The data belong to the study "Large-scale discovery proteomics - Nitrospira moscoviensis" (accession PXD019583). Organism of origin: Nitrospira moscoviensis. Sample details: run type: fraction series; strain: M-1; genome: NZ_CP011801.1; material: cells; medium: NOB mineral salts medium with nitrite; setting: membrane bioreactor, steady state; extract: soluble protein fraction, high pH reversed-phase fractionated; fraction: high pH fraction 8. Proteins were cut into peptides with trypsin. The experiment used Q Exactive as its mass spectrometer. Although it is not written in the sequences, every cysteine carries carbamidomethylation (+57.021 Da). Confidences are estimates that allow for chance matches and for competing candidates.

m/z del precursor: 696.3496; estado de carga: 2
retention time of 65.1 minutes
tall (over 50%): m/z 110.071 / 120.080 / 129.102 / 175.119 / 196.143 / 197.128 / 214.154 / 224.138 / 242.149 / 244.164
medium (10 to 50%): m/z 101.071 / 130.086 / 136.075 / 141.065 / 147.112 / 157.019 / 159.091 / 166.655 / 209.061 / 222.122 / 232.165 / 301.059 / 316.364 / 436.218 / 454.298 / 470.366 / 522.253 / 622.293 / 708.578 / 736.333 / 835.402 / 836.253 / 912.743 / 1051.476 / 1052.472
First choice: QLVDTVNWMGTK
Assignment confidence: very strong
Calculated monoisotopic mass: 1390.6915 Da | Error: -4.9 ppm | Intensity explained: 43% | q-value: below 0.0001 | Species: Nitrospira moscoviensis
Interpreted peaks:
  214.154 a2
  242.149 b2
  129.102 y1-H2O
  224.138 b2-H2O
  147.112 y1
  736.333 y6
  835.402 y7
  1052.472 y9+i
  159.091 immonium W
  1051.476 y9
  436.218 y4
  101.071 a1
  622.293 y5
  130.086 y1-NH3